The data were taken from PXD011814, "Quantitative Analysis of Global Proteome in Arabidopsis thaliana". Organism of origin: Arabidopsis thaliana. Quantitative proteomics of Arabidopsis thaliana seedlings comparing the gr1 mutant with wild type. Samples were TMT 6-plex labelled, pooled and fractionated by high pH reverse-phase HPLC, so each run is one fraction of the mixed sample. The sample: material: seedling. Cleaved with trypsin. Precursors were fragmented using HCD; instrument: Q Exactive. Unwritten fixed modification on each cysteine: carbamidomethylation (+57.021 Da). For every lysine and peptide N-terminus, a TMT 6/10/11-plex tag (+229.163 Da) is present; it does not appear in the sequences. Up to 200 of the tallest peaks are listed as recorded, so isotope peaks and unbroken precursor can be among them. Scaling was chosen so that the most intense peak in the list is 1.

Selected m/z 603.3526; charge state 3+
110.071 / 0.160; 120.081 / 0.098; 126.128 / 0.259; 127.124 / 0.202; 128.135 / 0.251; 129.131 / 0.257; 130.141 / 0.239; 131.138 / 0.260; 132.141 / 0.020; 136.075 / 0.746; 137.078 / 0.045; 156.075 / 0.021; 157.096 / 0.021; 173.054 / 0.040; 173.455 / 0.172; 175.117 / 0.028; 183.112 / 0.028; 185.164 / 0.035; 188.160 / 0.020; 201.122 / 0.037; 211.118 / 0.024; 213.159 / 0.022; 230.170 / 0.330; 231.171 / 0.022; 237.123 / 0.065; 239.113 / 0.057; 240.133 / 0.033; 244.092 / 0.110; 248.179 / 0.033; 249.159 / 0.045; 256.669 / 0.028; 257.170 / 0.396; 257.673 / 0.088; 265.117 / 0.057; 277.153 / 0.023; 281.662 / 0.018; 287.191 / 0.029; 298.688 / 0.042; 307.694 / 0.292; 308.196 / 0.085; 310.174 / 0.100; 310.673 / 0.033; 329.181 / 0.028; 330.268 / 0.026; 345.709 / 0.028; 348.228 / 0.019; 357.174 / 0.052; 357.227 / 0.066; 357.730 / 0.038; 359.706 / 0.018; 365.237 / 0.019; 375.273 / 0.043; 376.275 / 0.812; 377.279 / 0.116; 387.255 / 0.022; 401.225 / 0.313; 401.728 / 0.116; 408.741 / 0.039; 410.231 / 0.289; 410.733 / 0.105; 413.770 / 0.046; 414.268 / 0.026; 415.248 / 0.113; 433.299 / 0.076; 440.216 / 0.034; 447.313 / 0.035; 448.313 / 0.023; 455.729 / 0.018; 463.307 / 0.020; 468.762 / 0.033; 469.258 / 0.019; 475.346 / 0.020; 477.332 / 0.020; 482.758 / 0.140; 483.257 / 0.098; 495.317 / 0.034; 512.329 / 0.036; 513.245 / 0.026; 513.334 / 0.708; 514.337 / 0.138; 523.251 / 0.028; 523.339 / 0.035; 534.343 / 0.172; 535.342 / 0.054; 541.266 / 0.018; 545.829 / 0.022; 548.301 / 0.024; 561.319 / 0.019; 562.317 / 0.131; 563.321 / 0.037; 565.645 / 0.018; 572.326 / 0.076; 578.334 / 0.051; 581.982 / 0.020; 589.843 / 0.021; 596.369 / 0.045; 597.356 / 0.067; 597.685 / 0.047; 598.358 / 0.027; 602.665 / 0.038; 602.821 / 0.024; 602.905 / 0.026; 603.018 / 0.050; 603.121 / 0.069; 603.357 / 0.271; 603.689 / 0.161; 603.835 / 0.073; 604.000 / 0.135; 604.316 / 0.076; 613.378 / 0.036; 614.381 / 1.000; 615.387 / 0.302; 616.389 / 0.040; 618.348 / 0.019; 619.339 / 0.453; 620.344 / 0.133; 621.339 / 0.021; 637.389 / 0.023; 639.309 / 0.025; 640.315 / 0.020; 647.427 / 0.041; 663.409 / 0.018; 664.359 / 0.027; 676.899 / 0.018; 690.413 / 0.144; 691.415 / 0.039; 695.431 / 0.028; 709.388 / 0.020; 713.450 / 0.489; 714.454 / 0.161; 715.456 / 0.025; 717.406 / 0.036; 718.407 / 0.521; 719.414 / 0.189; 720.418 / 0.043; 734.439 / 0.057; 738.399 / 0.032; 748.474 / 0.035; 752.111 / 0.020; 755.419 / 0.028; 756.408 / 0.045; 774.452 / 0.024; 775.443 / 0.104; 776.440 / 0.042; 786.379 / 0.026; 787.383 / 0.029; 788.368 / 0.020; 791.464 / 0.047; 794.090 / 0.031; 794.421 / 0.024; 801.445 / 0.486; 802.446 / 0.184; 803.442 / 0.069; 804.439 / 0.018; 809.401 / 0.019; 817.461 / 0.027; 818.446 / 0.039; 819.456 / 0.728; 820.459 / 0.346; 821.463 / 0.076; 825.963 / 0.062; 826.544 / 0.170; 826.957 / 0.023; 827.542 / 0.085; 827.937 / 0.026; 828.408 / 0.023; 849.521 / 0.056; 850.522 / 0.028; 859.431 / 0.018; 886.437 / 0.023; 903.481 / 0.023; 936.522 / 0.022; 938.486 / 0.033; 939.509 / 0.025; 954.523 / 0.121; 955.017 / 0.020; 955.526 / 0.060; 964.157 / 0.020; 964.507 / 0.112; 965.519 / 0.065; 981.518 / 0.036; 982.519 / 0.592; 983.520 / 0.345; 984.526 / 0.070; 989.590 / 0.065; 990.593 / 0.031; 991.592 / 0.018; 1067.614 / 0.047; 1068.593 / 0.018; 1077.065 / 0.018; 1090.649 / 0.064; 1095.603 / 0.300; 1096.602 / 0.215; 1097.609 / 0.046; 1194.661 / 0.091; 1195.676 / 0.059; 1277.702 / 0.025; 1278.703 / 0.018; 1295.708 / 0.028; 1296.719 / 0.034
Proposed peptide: GQFGVTYLVTHK
Confidence: 0.99
Modifications: only the fixed ones
Chemical formula: C79[13C]8H136N18[15N]2O21
Precursor error: -2.1 ppm
Intensity explained: 74%
Backbone bonds with an ion: 11 of 11
Order not shown by the fragments: none
Fragment matches:
- Imm-H, 110.07
- Imm-F, 120.08
- tag reporter, 126.13
- tag reporter, 127.12
- tag reporter, 128.14
- tag reporter, 129.13
- tag reporter, 130.14
- tag reporter, 131.14
- tag reporter iso1, 132.14
- Imm-Y, 136.08
- Imm-Y iso1, 137.08
- int GV, 157.10
- int VT-H2O, 183.11
- int LV-CO, 185.16
- int VT, 201.12
- int TH-CO, 211.12
- int LV, 213.16
- whole tag, 230.17
- whole tag iso1, 231.17
- int TY-CO, 237.12
- int TH, 239.11
- int YL-CO, 249.16
- y2^2, 257.17
- y2^2 iso1, 257.67
- int TY, 265.12
- int YL, 277.15
- b1, 287.19
- y3-H2O^2, 298.69
- y3^2, 307.69
- y3^2 iso1, 308.20
- y4^2, 357.23
- y4^2 iso1, 357.73
- y1, 376.28
- y1 iso1, 377.28
- a2, 387.26
- y5^2, 413.77
- y5^2 iso1, 414.27
- b2, 415.25
- y2, 513.33
- y2 iso1, 514.34
- y7^2, 545.83
- b3, 562.32
- b3 iso1, 563.32
- y3-H2O, 596.37
- parent^3, 603.36
- parent^3 iso1, 603.69
- y3, 614.38
- y3 iso1, 615.39
- y3 iso2, 616.39
- b4, 619.34
- b4 iso1, 620.34
- a5, 690.41
- a5 iso1, 691.42
- y4, 713.45
- y4 iso1, 714.45
- y4 iso2, 715.46
- b5, 718.41
- b5 iso1, 719.41
- b5 iso2, 720.42
- a6, 791.46
- b6-H2O, 801.45
- b6-H2O iso1, 802.45
- b6-H2O iso2, 803.44
- b6-H2O iso3, 804.44
- b6, 819.46
- b6 iso1, 820.46
- b6 iso2, 821.46
- a7, 954.52
- a7 iso1, 955.53
- b7-H2O, 964.51
- b7-H2O iso1, 965.52
- b7, 982.52
- b7 iso1, 983.52
- b7 iso2, 984.53
- y6, 989.59
- y6 iso1, 990.59
- y6 iso2, 991.59
- a8, 1067.61
- y7, 1090.65
- b8, 1095.60
- b8 iso1, 1096.60
- b8 iso2, 1097.61
- b9, 1194.66
- b10-H2O, 1277.70
- b10-H2O iso1, 1278.70
- b10, 1295.71
- b10 iso1, 1296.72
Probable co-eluting peptide: NLDPSFSSPNFK/3 at m/z 604.33, with y2 523.34, b3 572.33, y3 637.39, y4 734.44, b5 756.41, b6 903.48